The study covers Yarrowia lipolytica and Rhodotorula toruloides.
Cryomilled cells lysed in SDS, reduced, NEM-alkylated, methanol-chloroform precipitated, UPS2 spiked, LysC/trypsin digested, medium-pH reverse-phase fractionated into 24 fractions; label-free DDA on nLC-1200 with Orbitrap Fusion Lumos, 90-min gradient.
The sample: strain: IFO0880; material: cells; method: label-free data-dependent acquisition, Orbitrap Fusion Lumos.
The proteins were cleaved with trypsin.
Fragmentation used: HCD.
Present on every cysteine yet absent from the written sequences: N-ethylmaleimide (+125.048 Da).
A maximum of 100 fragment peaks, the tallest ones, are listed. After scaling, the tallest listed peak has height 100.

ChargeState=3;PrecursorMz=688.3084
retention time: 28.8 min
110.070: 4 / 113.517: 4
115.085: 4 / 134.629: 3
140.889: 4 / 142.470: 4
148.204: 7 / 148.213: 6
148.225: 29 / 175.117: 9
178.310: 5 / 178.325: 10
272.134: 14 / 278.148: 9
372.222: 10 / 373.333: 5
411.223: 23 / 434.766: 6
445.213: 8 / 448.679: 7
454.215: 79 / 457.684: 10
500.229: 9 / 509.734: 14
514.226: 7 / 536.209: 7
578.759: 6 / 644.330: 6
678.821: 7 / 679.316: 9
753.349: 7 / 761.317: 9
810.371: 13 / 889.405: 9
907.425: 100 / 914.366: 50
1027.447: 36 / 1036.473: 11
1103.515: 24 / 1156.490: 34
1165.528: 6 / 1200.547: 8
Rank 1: TGTGEHAMEIEPGDEHGPAK
How sure: fairly high, 90%
Modifications: none | Bonds covered: 6 of 19 | Neutral mass: 2061.903 Da | Order not fixed by the main ion series: T1-E9, D14-H16, G17-K20
Fragment annotation: imm. H = 110.070; y4 = 372.222; y9-H2O(2+) = 445.213; b9-H2O(2+) = 448.679; y9(2+) = 454.215; b9(2+) = 457.684; y10-H2O(2+) = 509.734; b10(2+) = 514.226; internal-PGDEH = 536.209; y7 = 753.349; y8 = 810.371; y9-H2O = 889.405; y9 = 907.425; b9 = 914.366; b10 = 1027.447; y10 = 1036.473; b11 = 1156.490